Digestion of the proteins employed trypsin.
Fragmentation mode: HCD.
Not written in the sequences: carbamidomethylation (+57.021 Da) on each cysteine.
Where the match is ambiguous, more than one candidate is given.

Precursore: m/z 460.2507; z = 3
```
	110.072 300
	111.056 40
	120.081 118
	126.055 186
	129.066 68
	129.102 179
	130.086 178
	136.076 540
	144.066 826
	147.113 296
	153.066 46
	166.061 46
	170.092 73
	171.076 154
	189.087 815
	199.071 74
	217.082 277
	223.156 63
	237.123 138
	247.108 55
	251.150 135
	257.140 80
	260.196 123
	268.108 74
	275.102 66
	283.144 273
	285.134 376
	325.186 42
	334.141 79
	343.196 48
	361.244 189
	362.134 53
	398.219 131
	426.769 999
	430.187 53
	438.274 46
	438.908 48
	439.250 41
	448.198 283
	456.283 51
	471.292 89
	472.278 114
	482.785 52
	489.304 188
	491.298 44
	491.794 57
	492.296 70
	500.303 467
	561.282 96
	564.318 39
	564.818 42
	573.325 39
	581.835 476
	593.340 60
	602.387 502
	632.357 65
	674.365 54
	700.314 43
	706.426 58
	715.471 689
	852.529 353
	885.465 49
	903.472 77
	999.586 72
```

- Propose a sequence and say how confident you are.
  DTYFHLLQTLK
Match confidence: firm

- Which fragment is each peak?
  147.11	y1
260.20	y2
361.24	y3
489.30	y4
602.39	y5
715.47	y6
852.53	y7
426.77	y7^2
500.30	y8^2
581.84	y9^2
632.36	y10^2
217.08	b2
129.10	y1-H2O
130.09	y1-NH3
471.29	y4-H2O
472.28	y4-NH3
491.30	y8-H2O^2
491.79	y8-NH3^2
573.33	y9-NH3^2
199.07	b2-H2O
362.13	b3-H2O
189.09	a2
223.16	internal HL-CO
251.15	internal HL
257.14	internal FH-CO
285.13	internal FH
325.19	internal LQT-H2O
343.20	internal LQT
398.22	internal FHL
448.20	internal YFH
456.28	internal LLQT
492.30	internal HLLQ
561.28	internal YFHL
110.07	immonium H
120.08	immonium F
136.08	immonium Y